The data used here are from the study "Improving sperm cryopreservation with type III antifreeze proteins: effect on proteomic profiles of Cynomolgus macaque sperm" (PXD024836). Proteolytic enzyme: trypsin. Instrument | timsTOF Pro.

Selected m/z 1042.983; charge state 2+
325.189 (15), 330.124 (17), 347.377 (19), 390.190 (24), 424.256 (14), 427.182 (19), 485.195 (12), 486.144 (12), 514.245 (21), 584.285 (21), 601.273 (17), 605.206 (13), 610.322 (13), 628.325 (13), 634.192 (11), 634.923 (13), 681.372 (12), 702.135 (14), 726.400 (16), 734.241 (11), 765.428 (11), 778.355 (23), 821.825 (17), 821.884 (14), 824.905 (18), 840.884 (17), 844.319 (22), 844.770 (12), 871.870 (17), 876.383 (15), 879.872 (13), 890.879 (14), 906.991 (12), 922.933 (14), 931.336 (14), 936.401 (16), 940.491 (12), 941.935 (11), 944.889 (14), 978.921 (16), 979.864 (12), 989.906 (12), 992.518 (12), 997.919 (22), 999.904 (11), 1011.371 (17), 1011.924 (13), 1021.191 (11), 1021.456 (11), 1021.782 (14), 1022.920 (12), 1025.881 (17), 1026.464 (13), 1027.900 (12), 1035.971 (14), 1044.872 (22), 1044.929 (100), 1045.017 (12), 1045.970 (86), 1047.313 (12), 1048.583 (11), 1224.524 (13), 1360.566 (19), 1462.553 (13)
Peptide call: IDDVAIVGHADNSC(cam)VWASR
Probability correct: 0.45
Fragment annotation:
514.245: b5+
726.400: b7+
765.428: b8-H2O+
778.355: y6+
821.884: y15++